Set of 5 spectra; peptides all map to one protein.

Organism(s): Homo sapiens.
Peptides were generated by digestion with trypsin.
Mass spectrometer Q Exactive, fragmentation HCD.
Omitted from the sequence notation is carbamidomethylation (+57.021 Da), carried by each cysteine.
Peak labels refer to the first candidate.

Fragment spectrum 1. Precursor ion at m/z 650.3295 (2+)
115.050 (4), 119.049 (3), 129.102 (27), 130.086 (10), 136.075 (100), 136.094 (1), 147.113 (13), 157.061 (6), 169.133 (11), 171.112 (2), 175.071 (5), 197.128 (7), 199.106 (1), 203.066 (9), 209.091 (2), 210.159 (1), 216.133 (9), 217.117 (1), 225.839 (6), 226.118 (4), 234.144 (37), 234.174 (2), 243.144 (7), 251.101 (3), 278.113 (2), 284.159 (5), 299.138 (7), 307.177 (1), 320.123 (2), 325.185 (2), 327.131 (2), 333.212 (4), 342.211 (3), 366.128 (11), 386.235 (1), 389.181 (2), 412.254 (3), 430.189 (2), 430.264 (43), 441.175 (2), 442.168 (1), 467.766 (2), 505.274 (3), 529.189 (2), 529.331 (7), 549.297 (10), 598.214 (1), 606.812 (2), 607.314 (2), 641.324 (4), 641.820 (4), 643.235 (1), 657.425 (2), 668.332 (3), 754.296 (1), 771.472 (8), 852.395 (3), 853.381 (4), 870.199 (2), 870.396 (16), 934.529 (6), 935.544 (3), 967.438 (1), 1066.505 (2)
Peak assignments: y1-H2O 129.102; y1-NH3 130.086; immonium Y 136.075; y1 147.113; int VP-CO 169.133; a2 175.071; int VP 197.128; b2 203.066; y2-H2O 216.133; y2-NH3 217.117; y2 234.144; int NK 243.144; int YN 278.113; int PVS 284.159; int YY-CO 299.138; int YY 327.131; y3 333.212; int NKV 342.211; b3 366.128; y7(2+) 386.235; y4-H2O 412.254; y4 430.264; int YYN 441.175; y8(2+) 467.766; int YNKV 505.274; b4 529.189; y5 529.331; y9(2+) 549.297; y10(2+) 606.812; y10(2+) 13C 607.314; parent-H2O(2+) 641.324; parent-NH3(2+) 641.820; b5 643.235; y6 657.425; b6-NH3 754.296; y7 771.472; b7-H2O 852.395; b7-NH3 853.381; b7 870.396; y8 934.529; b8 967.438; b9 1066.505
Peptide call: SDYYNKVPVSK (almost certain, 99%)

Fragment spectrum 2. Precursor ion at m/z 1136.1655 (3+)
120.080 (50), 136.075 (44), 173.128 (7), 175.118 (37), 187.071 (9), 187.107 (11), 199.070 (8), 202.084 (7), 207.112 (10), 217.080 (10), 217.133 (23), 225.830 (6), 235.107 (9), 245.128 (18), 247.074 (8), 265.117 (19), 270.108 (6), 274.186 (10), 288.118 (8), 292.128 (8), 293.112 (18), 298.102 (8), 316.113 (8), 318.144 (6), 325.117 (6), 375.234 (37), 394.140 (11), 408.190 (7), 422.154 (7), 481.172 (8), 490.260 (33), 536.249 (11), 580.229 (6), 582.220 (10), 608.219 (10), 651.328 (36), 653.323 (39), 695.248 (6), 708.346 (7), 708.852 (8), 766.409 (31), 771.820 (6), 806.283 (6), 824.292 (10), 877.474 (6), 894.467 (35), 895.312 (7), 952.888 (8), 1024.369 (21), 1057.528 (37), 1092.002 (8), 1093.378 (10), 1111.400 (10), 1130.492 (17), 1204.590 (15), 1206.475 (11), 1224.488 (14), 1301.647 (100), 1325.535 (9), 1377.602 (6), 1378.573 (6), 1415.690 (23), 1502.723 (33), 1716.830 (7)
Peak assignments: immonium F 120.080; immonium Y 136.075; y1 175.118; int EG 187.071; int VS 187.107; int ES-H2O 199.070; int SN 202.084; int SF-CO 207.112; int ES 217.080; int PF-CO 217.133; int SF 235.107; int PF 245.128; int MD 247.074; a2 265.117; int SEA-H2O 270.108; y2 274.186; int SEA 288.118; int YQ 292.128; b2 293.112; int EEG-H2O 298.102; int EEG 316.113; y3 375.234; int FMD 394.140; int PFY 408.190; b3 422.154; int SFMD 481.172; y4 490.260; int PFYQ 536.249; b5 608.219; y10(2+) 651.328; y5 653.323; b6 695.248; y11(2+) 708.346; y11(2+) 13C 708.852; y6 766.409; b7-H2O 806.283; b7 824.292; y7 894.467; b9 1024.369; y8 1057.528; y18(2+) 1092.002; b10 1111.400; parent-NH3(3+) 1130.492; y9 1204.590; b11-H2O 1206.475; b11 1224.488; y10 1301.647; b12 1325.535; y11 1415.690; y12 1502.723; y14 1716.830
Peptide call: YEEGESEAESITSFMDVSNPFYQLYDTVR (almost certain, 99%)

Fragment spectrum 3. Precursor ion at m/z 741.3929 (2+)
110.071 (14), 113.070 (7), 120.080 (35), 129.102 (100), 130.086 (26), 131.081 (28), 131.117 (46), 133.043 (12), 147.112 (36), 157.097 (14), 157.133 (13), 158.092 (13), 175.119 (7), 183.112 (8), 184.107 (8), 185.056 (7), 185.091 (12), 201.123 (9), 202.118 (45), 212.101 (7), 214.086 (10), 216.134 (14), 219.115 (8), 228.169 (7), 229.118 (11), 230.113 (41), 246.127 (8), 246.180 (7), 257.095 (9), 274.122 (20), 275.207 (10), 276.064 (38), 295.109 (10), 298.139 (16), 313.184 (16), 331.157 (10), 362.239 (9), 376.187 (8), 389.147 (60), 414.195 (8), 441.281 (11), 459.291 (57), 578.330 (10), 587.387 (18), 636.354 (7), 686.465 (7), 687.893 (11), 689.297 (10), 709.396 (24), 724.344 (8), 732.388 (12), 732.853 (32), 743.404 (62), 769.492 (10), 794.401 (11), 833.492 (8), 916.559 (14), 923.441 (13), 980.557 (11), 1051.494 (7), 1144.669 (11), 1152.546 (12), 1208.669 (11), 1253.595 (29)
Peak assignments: immonium F 120.080; y1-H2O 129.102; y1-NH3 130.086; immonium C(cam) 133.043; y1 147.112; a2 246.127; b2 274.122; y2 275.207; int KPS 313.184; y3 362.239; int DLF 376.187; b3 389.147; y4-H2O 441.281; y4 459.291; y5 587.387; parent-CH4SO(2+) 709.396; parent-H2O(2+) 732.388; y7-CH4SO 769.492; y7 833.492; y8-CH4SO 916.559; y8 980.557; y10-CH4SO 1144.669; y10 1208.669
Peptide call: LCDLFM(+15.99)VKPSKK (almost certain, 99%)

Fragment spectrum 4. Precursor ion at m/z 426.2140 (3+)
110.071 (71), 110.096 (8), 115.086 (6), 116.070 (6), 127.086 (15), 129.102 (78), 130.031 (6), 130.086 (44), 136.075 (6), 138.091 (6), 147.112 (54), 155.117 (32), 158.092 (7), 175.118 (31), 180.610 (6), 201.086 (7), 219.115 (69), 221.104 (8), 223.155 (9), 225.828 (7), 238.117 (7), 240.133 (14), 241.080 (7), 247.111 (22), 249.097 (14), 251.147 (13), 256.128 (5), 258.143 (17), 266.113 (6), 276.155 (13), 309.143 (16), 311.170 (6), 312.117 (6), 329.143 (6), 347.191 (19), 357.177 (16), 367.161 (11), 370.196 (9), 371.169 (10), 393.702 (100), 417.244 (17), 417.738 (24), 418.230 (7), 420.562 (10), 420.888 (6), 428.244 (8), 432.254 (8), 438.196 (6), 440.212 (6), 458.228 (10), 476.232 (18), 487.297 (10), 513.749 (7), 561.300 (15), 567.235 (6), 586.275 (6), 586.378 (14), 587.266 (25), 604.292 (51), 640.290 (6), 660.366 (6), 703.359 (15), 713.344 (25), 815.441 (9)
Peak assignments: immonium H 110.071; y1-NH3 158.092; y1 175.118; a2 223.155; b2 251.147; b5(2+) 309.143; b3-H2O 370.196; y3 432.254; y8(2+) 513.749; y4 561.300; y5 660.366
Peptide call: HLHNDVEKER (almost certain, 99%)
Probably co-isolated: M(+15.99)VQEAEK/2 at m/z 425.70, with y1 147.112; b2 247.111; y2 276.155; y3 347.191; y4 476.232; y5 604.292; y6 703.359

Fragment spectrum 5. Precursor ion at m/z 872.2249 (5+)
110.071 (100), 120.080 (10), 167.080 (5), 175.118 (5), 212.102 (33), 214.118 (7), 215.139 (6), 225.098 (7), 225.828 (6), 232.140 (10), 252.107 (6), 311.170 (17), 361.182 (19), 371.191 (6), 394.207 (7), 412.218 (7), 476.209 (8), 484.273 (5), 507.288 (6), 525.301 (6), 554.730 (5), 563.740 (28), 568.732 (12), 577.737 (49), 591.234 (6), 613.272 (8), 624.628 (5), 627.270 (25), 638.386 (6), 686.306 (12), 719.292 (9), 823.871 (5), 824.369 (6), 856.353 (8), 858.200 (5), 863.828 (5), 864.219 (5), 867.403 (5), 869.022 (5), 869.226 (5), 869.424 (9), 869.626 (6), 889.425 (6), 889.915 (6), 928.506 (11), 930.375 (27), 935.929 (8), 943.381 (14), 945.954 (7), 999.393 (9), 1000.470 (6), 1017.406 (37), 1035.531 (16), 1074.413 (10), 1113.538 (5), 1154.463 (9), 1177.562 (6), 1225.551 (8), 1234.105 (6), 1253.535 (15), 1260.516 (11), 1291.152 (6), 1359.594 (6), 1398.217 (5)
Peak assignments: immonium H 110.071; immonium F 120.080; y1 175.118; int PN 212.102; int NV 214.118; int TL 215.139; int SH 225.098; y2 232.140; int HN 252.107; int VPN 311.170; y3 361.182; int IQE 371.191; int PNVT 412.218; y4 476.209; int LIQE 484.273; int PNVTL 525.301; b10-H2O(2+) 568.732; b10(2+) 577.737; y5 591.234; b11(2+) 627.270; int PNVTLL 638.386; b6 686.306; y6 719.292; b15-H2O(2+) 823.871; b15-NH3(2+) 824.369; y7 856.353; y15(2+) 867.403; b16(2+) 889.425; b8 930.375; y16(2+) 935.929; y8 943.381; b17(2+) 945.954; b9-H2O 999.393; b9 1017.406; y27(3+) 1035.531; y9 1074.413; y19(2+) 1113.538; b10 1154.463; y20(2+) 1177.562; y21(2+) 1234.105; b11 1253.535; y11 1260.516; y12 1359.594
Peptide call: RDLEGDEDSHVPNVTLLIQELIHNLFVSVMSHQDDEGR (almost certain, 99%)

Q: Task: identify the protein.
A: Protein polybromo-1 (PBRM1, Q86U86).